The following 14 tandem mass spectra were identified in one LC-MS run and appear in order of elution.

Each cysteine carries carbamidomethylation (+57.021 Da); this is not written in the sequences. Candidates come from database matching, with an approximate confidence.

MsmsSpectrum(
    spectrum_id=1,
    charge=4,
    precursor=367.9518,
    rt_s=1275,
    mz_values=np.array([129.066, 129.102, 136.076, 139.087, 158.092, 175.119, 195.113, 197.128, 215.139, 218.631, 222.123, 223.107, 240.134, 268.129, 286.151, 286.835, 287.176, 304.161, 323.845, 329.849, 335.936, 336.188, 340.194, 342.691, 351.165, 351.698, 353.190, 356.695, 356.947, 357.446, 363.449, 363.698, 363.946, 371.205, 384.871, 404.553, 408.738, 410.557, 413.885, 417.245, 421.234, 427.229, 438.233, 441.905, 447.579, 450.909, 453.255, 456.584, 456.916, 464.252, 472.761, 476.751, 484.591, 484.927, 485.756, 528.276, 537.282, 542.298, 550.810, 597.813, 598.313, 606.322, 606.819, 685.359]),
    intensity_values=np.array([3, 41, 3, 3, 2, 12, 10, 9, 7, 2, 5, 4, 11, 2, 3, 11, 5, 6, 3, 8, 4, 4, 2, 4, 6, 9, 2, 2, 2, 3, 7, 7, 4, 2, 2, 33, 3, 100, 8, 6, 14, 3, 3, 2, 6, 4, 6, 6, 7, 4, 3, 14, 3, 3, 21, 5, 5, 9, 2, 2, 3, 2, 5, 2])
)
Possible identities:
* [Gln->pyro-Glu]-QKELERERLER | 99%
Chemical formula: C61H105N21O21; Monoisotopic mass: 1467.7794 Da
Peaks accounted for: {"158.092": "y1-NH3", "175.119": "y1", "222.123": "b2-H2O", "223.107": "b2-NH3", "240.134": "b2", "286.151": "y2-H2O", "286.835": "y6+++", "287.176": "y4++", "304.161": "y2", "329.849": "y7+++", "340.194": "y10++++", "342.691": "y5-H2O++", "351.165": "b3-H2O", "351.698": "y5++", "363.449": "p-H2O++++", "363.698": "p-NH3++++", "363.946": "p-NH3++++ M+1", "410.557": "y9+++", "417.245": "y3", "421.234": "y6-NH3++", "453.255": "y10+++", "464.252": "b4-H2O", "485.756": "y7-NH3++", "528.276": "int(ELER)", "542.298": "y8-NH3++", "550.810": "y8++", "606.322": "y9-H2O++", "606.819": "y9-NH3++", "685.359": "y5-NH3"}

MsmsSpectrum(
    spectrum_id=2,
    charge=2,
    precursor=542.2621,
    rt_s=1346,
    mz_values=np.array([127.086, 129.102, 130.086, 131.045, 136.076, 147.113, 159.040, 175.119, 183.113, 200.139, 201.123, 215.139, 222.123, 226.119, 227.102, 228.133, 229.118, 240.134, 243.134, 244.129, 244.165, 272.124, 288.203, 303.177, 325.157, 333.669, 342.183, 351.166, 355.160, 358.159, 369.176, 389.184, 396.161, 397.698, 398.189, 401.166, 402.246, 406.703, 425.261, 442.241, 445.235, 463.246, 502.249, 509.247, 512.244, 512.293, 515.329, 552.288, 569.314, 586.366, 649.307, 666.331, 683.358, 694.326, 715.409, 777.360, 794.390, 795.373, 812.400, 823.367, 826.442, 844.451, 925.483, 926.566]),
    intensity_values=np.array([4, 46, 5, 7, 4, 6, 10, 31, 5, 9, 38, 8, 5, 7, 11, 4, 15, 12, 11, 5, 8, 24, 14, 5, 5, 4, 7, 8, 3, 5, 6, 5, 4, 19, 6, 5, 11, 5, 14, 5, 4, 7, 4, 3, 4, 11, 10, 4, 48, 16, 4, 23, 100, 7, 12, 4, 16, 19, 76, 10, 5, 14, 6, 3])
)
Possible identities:
* [Carbamyl]-DLENGSHIR | 99%
Chemical formula: C43H70N16O17; Monoisotopic mass: 1082.5105 Da
Peaks accounted for: {"131.045": "a1", "159.040": "b1", "175.119": "y1", "215.139": "int(LE-CO)", "243.134": "int(LE)", "244.129": "a2", "272.124": "b2", "288.203": "y2", "333.669": "y6-NH3++", "342.183": "y6++", "396.161": "int(NGSH)", "397.698": "y7-H2O++", "398.189": "y7-NH3++", "401.166": "b3", "406.703": "y7++", "425.261": "y3", "463.246": "y8++", "512.293": "y4", "552.288": "y5-NH3", "569.314": "y5", "666.331": "y6-NH3", "683.358": "y6", "794.390": "y7-H2O", "795.373": "y7-NH3", "812.400": "y7", "925.483": "y8"}

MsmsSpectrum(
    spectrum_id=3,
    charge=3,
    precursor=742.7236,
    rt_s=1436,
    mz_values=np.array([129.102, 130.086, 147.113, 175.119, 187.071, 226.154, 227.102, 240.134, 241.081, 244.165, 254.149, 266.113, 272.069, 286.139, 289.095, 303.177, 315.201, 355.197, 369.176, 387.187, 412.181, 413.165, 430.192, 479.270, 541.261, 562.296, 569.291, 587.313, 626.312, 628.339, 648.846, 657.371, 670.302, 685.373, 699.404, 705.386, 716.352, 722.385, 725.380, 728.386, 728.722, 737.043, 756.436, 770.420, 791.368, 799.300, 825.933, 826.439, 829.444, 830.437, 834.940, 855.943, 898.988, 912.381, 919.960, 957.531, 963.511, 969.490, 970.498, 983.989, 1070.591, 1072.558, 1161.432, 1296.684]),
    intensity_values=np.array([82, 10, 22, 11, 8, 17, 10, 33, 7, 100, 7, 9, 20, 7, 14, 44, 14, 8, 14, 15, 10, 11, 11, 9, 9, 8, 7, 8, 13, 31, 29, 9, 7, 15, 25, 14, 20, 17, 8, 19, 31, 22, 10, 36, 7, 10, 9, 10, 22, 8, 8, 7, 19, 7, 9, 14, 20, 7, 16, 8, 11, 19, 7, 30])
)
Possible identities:
* [Carbamyl]-EKEKEPEKLDKLENSAAPK | 99%
Chemical formula: C95H160N26O35; Monoisotopic mass: 2225.1539 Da
Peaks accounted for: {"129.102": "y1-H2O", "130.086": "y1-NH3", "147.113": "y1", "226.154": "y2-H2O", "227.102": "int(EP)", "240.134": "int(AAP)", "244.165": "y2", "315.201": "y3", "355.197": "int(KEP)", "369.176": "int(EKE-H2O)", "387.187": "int(EKE)", "412.181": "b3-H2O", "413.165": "b3-NH3", "430.192": "b3", "479.270": "y9++", "541.261": "b4-NH3", "569.291": "b9-NH3++", "587.313": "y6", "626.312": "b10-H2O++", "657.371": "y12++", "670.302": "b5-NH3", "685.373": "y18+++", "716.352": "y7", "737.043": "p-NH3+++", "770.420": "y14++", "825.933": "y15-H2O++", "826.439": "y15-H2O++ M+1", "829.444": "y8", "834.940": "y15++", "898.988": "y16++", "957.531": "y9", "963.511": "y17++", "1072.558": "y10"}
Looks chimeric with: QCVENADLPEGEKKPIDQR/3 at m/z 742.70, with y1 175.119, b2 289.095, y2 303.177, y5 628.339, y6 756.436, y9 1070.591, y11 1296.684

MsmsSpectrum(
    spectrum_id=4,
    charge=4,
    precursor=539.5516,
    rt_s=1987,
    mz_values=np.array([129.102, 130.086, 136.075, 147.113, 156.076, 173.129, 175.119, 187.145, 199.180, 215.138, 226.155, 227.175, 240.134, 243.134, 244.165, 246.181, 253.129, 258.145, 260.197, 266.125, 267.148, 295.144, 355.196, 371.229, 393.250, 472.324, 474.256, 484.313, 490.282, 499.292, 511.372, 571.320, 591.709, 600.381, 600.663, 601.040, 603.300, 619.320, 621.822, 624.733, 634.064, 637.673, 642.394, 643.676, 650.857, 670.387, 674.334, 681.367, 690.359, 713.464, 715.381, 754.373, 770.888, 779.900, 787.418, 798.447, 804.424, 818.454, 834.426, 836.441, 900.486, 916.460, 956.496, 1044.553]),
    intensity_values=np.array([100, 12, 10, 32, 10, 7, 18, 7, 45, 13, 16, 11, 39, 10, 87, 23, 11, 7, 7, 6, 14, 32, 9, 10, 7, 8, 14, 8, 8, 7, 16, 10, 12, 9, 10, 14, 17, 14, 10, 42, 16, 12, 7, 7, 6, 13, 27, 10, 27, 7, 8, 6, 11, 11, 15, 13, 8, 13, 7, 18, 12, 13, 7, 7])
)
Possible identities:
* LLEKIEEKQKELAETEPK | 99%
Chemical formula: C95H163N23O33; Monoisotopic mass: 2154.1784 Da
Peaks accounted for: {"129.102": "y1-H2O", "130.086": "y1-NH3", "147.113": "y1", "199.180": "a2", "226.155": "y2-H2O", "227.175": "b2", "244.165": "y2", "355.196": "y3-H2O", "371.229": "int(LEK)", "474.256": "y4", "484.313": "b4", "600.663": "y15+++", "603.300": "y5", "643.676": "y16+++", "650.857": "y11++", "674.334": "y6", "681.367": "y17+++", "715.381": "y12++", "770.888": "y13-H2O++", "779.900": "y13++", "787.418": "y7", "836.441": "y14++", "900.486": "y15++", "916.460": "y8", "956.496": "y16-NH3++", "1044.553": "y9"}

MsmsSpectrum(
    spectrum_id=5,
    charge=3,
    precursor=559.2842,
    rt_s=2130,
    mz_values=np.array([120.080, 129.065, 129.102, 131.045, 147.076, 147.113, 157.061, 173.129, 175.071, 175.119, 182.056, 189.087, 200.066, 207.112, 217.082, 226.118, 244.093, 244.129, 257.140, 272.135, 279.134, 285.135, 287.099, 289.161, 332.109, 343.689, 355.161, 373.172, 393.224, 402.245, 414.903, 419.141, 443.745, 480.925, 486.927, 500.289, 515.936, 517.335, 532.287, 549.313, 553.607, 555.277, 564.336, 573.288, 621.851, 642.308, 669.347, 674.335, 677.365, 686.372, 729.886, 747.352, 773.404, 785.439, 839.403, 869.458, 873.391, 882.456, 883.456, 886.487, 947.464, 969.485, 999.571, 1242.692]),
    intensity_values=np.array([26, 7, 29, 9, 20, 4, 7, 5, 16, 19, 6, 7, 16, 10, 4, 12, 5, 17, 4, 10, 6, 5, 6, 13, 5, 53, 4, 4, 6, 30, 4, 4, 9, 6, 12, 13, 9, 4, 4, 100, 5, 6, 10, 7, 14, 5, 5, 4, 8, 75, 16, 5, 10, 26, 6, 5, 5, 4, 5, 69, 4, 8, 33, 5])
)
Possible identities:
* [Carbamyl]-SSSEDKITVHFINR | 99%
Chemical formula: C71H114N22O25; Monoisotopic mass: 1674.8325 Da
Peaks accounted for: {"120.080": "imm. F", "131.045": "b1", "147.076": "int(SS-CO)", "157.061": "int(SS-H2O)", "175.071": "int(SS)", "175.119": "y1", "189.087": "int(SE-CO)", "200.066": "b2-H2O", "217.082": "int(SE)", "244.129": "int(DK)", "257.140": "int(HF-CO)", "272.135": "y2-NH3", "285.135": "int(HF)", "287.099": "b3-H2O", "289.161": "y2", "332.109": "int(SED)", "343.689": "y5++", "355.161": "int(EDK-H2O)", "373.172": "int(EDK)", "393.224": "y6++", "402.245": "y3", "419.141": "int(SSED)", "443.745": "y7++", "486.927": "y12+++", "500.289": "y8++", "515.936": "y13+++", "532.287": "y4-NH3", "549.313": "y4", "553.607": "p-NH3+++", "564.336": "y9++", "621.851": "y10++", "669.347": "y5-NH3", "677.365": "y11-H2O++", "686.372": "y5", "729.886": "y12++", "773.404": "y13++", "785.439": "y6", "869.458": "y7-NH3", "873.391": "b8-H2O", "886.487": "y7", "999.571": "y8", "1242.692": "y10"}

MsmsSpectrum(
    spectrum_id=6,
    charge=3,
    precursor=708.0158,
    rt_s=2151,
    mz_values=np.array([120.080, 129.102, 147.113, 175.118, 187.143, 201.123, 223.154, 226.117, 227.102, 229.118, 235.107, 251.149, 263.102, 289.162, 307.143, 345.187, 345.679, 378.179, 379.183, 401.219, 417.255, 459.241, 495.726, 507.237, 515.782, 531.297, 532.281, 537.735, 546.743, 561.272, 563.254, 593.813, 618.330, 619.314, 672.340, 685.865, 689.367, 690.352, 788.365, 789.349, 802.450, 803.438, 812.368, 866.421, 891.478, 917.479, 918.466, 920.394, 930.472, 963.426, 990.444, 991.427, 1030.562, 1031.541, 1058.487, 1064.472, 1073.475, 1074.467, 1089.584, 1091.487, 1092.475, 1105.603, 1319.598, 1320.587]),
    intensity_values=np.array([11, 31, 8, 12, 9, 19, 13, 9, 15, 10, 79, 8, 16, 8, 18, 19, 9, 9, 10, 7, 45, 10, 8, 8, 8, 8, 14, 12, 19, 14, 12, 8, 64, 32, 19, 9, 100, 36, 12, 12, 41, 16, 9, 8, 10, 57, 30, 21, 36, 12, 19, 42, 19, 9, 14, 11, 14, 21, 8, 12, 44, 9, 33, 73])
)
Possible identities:
* DFSGRPQ[Deamidated]MATLDIASNNRK | 99%
Chemical formula: C88H144N28O31S; Monoisotopic mass: 2121.0273 Da
Peaks accounted for: {"120.080": "imm. F", "129.102": "y1-H2O", "147.113": "y1", "201.123": "int(LD-CO)", "227.102": "int(PQ[Deamidated])", "229.118": "int(LD)", "235.107": "a2", "263.102": "b2", "345.187": "y6++", "417.255": "y3", "459.241": "y8++", "515.782": "y9++", "531.297": "y4", "537.735": "b10-H2O++", "546.743": "b10++", "563.254": "b5", "618.330": "y5", "672.340": "y6-NH3", "689.367": "y6", "789.349": "b7", "802.450": "y7", "917.479": "y8", "920.394": "b8", "930.472": "y17++", "963.426": "a9", "991.427": "b9", "1030.562": "y9", "1074.467": "b10-H2O", "1092.475": "b10", "1320.587": "b12"}

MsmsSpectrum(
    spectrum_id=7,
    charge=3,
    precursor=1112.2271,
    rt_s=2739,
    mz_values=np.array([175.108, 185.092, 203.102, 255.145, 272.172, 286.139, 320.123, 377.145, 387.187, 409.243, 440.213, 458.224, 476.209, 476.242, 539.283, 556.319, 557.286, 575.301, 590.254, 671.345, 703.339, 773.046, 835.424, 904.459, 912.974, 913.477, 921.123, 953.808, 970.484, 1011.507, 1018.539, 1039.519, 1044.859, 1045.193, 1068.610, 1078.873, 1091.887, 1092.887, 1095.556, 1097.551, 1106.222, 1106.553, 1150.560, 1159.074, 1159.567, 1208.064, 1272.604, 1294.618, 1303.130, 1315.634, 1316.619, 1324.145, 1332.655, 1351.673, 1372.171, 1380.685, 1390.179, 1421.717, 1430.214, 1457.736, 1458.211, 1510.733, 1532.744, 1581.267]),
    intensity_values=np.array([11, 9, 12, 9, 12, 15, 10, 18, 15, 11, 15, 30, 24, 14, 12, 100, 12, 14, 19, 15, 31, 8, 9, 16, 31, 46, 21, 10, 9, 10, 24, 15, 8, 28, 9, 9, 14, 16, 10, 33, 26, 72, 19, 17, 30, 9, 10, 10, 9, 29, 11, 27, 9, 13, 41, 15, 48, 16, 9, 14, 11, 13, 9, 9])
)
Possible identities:
* TTTTAVISKDFTEDRIWLNGREEDVGQPR | 90%
Chemical formula: C143H228N42O50; Monoisotopic mass: 3333.6589 Da
Peaks accounted for: {"175.108": "a2", "185.092": "b2-H2O", "203.102": "b2", "255.145": "y2-NH3", "272.172": "y2", "286.139": "b3-H2O", "387.187": "b4-H2O", "458.224": "b5-H2O", "556.319": "y5", "557.286": "b6-H2O", "575.301": "b6", "671.345": "y6", "904.459": "y15-NH3++", "912.974": "y15++", "913.477": "y15++ M+1", "970.484": "y16++", "1018.539": "b10", "1044.859": "y27+++", "1045.193": "y27+++ M+1", "1106.222": "p-H2O+++", "1106.553": "p-NH3+++", "1150.560": "y19-NH3++", "1159.074": "y19++", "1159.567": "y19++ M+1", "1208.064": "y20-NH3++", "1315.634": "y22-NH3++", "1324.145": "y22++", "1332.655": "b23++", "1351.673": "y12-H2O", "1372.171": "y23-NH3++", "1380.685": "y23++", "1390.179": "b24++", "1421.717": "y24-NH3++", "1430.214": "y24++", "1510.733": "b14"}

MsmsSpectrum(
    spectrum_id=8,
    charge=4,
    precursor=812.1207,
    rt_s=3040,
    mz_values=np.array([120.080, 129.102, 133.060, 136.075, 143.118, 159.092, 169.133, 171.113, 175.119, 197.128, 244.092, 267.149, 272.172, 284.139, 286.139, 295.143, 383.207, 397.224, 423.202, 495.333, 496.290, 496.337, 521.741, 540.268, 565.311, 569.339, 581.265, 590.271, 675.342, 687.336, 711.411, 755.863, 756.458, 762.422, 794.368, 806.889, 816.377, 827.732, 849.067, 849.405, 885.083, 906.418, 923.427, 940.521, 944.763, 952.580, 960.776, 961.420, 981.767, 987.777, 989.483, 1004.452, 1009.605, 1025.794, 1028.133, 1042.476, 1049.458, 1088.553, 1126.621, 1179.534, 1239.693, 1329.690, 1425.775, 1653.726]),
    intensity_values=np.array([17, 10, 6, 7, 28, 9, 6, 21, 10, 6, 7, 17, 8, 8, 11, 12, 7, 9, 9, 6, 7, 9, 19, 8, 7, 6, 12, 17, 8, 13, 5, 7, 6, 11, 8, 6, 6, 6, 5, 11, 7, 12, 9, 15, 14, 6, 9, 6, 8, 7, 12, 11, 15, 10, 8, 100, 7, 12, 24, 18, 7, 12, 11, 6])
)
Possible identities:
* VADQDGDSM[Oxidation]ATREELTAFLHPEEFPHMR | 90%
Chemical formula: C138H209N39O48S2; Monoisotopic mass: 3244.4554 Da
Peaks accounted for: {"120.080": "imm. F", "143.118": "a2", "171.113": "b2", "175.119": "y1", "244.092": "int(DQ)", "286.139": "b3", "521.741": "y8++", "540.268": "y4", "581.265": "y9-H2O++", "590.271": "y9++", "687.336": "y5", "755.863": "y12++", "816.377": "y6", "849.067": "y21+++", "849.405": "y21+++ M+1", "906.418": "y23+++", "944.763": "y24+++", "1025.794": "y26+++", "1042.476": "y8", "1049.458": "y27+++", "1179.534": "y9"}

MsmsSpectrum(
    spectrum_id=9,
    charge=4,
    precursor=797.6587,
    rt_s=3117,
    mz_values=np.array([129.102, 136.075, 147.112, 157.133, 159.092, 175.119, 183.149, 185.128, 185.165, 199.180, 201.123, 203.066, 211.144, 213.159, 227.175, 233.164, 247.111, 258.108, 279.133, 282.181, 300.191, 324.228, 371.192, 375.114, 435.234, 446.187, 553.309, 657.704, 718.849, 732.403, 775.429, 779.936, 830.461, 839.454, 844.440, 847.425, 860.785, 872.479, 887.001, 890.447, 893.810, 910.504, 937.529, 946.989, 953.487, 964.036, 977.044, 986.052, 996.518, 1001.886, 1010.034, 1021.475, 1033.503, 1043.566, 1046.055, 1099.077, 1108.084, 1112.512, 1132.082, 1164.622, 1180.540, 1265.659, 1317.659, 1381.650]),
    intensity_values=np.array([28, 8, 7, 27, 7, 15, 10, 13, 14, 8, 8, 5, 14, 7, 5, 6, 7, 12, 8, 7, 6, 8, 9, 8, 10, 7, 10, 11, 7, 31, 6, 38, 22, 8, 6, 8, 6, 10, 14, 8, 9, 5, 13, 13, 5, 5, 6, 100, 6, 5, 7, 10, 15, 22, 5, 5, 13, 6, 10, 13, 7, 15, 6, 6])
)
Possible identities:
* ALSDDGVSDLEDPTLTPLKDTERFGIVQR | 90%
Chemical formula: C137H223N37O50; Monoisotopic mass: 3186.6045 Da
Peaks accounted for: {"157.133": "a2", "175.119": "y1", "183.149": "int(PL-CO)", "185.128": "b2", "185.165": "int(IV-CO)", "201.123": "int(LS)", "203.066": "int(SD)", "211.144": "int(PL)", "213.159": "int(IV)", "375.114": "int(SDDG)", "553.309": "y9++", "657.704": "y17+++", "779.936": "y13++", "830.461": "y14++", "887.001": "y15++", "937.529": "y16++", "977.044": "y17-H2O++", "986.052": "y17++", "1043.566": "y18++", "1099.077": "y19-H2O++", "1108.084": "y19++", "1164.622": "y20++", "1265.659": "y22++"}

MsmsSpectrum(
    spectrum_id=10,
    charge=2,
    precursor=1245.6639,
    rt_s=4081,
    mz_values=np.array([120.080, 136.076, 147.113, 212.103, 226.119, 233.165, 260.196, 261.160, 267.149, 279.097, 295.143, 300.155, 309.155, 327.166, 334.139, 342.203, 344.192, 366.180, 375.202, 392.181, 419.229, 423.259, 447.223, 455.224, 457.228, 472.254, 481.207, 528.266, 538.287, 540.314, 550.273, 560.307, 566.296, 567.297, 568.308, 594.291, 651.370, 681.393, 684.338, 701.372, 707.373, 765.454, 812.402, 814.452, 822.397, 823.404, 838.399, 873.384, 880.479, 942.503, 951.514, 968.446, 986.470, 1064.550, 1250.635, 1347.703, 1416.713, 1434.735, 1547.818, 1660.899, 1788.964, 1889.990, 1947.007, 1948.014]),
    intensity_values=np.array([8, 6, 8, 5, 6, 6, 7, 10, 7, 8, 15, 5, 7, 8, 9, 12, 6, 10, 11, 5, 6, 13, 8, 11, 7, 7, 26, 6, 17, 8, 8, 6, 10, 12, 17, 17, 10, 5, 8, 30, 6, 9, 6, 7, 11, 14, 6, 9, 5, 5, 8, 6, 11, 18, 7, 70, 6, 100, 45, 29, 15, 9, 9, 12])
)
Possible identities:
* FLNPAGTQLISPSVSYLPFGAGPR with an M+1 precursor | 90%
Chemical formula: C116H177N29O32; Monoisotopic mass: 2488.3114 Da
Peaks accounted for: {"120.080": "imm. F", "136.076": "imm. Y", "212.103": "int(NP)", "226.119": "int(PAG)", "233.165": "a2", "261.160": "b2", "327.166": "int(PAGT)", "375.202": "b3", "455.224": "b4-NH3", "472.254": "b4", "568.308": "int(PAGTQL)", "684.338": "b7-NH3", "812.402": "b8-NH3", "814.452": "y8", "942.503": "b9", "1064.550": "y10", "1347.703": "y13", "1416.713": "y14-H2O", "1434.735": "y14", "1547.818": "y15", "1660.899": "y16", "1788.964": "b17", "1889.990": "y18"}

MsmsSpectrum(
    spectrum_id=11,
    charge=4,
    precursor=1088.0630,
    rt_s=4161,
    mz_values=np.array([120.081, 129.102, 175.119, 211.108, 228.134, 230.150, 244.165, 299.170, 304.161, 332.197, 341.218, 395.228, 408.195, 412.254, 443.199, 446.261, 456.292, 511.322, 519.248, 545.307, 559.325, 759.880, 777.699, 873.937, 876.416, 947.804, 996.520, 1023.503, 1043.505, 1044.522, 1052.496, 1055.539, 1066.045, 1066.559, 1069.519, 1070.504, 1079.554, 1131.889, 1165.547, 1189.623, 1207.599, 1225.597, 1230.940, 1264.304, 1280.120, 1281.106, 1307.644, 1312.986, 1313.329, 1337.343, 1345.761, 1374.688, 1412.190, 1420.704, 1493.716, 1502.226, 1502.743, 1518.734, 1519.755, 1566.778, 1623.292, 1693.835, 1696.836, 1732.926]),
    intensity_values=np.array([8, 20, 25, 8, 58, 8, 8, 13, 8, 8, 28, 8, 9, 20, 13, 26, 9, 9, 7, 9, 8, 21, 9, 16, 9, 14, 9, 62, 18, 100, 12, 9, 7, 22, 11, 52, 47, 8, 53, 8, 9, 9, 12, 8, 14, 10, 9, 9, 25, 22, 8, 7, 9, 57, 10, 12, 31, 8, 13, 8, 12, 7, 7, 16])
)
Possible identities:
* LNLAFVANLFNKYPALTKPENQDIDWTLLEGETREER with an M+1 precursor | 90%
Chemical formula: C196H303N51O61; Monoisotopic mass: 4347.2176 Da
Peaks accounted for: {"120.081": "imm. F", "175.119": "y1", "211.108": "b2-NH3", "228.134": "b2", "230.150": "int(TK)", "299.170": "int(NLA)", "304.161": "y2", "332.197": "int(LAF)", "341.218": "b3", "395.228": "b4-NH3", "412.254": "b4", "511.322": "int(PALTK)", "559.325": "b5", "759.880": "y12++", "873.937": "y14++", "876.416": "y7", "1043.505": "y17-H2O++", "1044.522": "y26+++", "1052.496": "y17++", "1165.547": "y19++", "1230.940": "y31+++", "1280.120": "y21++", "1312.986": "y33+++", "1313.329": "y33+++ M+1", "1345.761": "b12", "1412.190": "y24-NH3++", "1420.704": "y24++", "1493.716": "y25-NH3++", "1502.226": "y25++", "1623.292": "y27++", "1696.836": "y28++"}

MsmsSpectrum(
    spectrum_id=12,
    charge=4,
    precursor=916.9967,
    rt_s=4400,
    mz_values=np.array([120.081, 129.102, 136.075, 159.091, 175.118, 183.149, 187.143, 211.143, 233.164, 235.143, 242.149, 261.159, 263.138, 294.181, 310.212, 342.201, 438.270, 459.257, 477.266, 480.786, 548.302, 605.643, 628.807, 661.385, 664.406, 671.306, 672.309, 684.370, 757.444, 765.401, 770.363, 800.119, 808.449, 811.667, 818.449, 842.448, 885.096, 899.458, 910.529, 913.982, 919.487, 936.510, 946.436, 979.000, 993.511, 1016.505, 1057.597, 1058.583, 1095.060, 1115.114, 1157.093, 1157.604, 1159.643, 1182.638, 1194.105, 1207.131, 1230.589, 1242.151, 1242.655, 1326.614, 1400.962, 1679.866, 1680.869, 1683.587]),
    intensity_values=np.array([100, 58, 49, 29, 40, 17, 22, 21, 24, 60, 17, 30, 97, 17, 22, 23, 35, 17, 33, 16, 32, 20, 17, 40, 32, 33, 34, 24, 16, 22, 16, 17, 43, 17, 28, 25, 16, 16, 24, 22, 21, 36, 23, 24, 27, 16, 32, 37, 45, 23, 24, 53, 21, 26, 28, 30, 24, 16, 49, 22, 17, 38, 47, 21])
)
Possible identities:
* AGLTLKPQTFPLTVTNRPMMDVAFVQFLASVSGK | 90%
Chemical formula: C167H270N42O46S2; Monoisotopic mass: 3663.9521 Da
Peaks accounted for: {"120.081": "imm. F", "129.102": "y1-H2O", "242.149": "b3", "438.270": "b5-H2O", "459.257": "y5-H2O", "477.266": "y5", "548.302": "y6", "661.385": "y7", "664.406": "b7-NH3", "684.370": "int(PQTFPL)", "808.449": "y8", "910.529": "b9", "919.487": "y9-NH3", "936.510": "y9", "1057.597": "b10", "1157.093": "b21++", "1157.604": "b21++ M+1", "1182.638": "y11", "1242.151": "b23++"}

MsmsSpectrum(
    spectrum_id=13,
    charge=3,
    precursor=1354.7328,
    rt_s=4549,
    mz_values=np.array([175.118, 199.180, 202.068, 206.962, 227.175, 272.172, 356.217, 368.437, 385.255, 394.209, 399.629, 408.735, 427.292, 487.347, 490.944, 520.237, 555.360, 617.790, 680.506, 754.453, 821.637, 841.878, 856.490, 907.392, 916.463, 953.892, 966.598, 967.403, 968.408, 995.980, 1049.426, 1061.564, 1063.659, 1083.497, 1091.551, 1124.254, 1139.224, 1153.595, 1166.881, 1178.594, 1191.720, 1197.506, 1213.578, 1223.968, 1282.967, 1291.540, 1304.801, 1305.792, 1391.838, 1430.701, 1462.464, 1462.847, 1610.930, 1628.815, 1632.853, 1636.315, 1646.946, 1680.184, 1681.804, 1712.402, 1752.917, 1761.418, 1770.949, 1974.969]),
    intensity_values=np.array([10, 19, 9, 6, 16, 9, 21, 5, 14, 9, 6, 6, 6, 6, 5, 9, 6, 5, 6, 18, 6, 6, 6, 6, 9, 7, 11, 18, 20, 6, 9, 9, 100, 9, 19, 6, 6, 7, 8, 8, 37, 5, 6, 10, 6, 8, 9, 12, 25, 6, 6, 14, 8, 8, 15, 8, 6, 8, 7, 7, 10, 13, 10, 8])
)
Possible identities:
* LLEVSPGPQLAQHVYPFSSLQCFASLQPLVQAAVLPR with an M+1 precursor | 85%
Chemical formula: C187H294N48O51S; Monoisotopic mass: 4060.1608 Da
Peaks accounted for: {"175.118": "y1", "199.180": "a2", "227.175": "b2", "272.172": "y2", "356.217": "b3", "385.255": "y3", "555.360": "y5", "754.453": "y7", "966.598": "y9", "1063.659": "y10", "1191.720": "y11", "1304.801": "y12", "1391.838": "y13", "1632.853": "b15"}

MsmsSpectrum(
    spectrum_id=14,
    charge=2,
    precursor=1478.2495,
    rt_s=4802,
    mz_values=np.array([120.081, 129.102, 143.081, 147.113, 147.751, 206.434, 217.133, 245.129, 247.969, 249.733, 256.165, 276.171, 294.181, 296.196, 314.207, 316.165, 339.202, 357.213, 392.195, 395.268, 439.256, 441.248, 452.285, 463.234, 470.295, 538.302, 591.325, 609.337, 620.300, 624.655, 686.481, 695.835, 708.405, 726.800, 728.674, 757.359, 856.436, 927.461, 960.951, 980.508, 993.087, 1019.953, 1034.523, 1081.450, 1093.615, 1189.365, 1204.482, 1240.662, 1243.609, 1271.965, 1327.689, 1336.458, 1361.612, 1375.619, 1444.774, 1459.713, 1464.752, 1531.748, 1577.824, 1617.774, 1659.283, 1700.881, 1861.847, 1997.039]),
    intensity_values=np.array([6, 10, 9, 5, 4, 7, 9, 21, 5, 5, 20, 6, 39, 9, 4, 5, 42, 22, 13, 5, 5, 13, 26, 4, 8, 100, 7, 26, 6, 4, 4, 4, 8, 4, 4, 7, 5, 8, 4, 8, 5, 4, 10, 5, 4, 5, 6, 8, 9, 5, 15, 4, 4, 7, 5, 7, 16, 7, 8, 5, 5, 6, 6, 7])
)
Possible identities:
* [Carbamyl]-VLTLSEDSPYETLHSFISNAVAPFFK | 90%
Chemical formula: C137H203N31O42; Monoisotopic mass: 2954.4702 Da
Peaks accounted for: {"120.081": "imm. F", "129.102": "y1-H2O", "143.081": "b1", "147.113": "y1", "217.133": "int(PF-CO)", "245.129": "int(PF)", "256.165": "b2", "276.171": "y2-H2O", "294.181": "y2", "316.165": "int(APF)", "339.202": "b3-H2O", "357.213": "b3", "392.195": "int(PFF)", "441.248": "y3", "452.285": "b4-H2O", "463.234": "int(APFF)", "470.295": "b4", "538.302": "y4", "609.337": "y5", "708.405": "y6", "980.508": "y9", "1034.523": "y18++", "1093.615": "y10", "1240.662": "y11", "1243.609": "y22++", "1327.689": "y12", "1464.752": "y13", "1577.824": "y14"}

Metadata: The sample analysed here came from Homo sapiens. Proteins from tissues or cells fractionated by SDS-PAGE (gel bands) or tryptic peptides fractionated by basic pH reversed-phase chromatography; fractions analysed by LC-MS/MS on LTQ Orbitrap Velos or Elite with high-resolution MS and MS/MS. Experimental condition: clinical group: histologically normal; time: fetal; material: testis; extract: basic reversed-phase peptide fractionation; method: basic reversed-phase fractionation, LTQ Orbitrap Elite; fraction: 03. Enzyme: trypsin. Method used for fragmentation: HCD.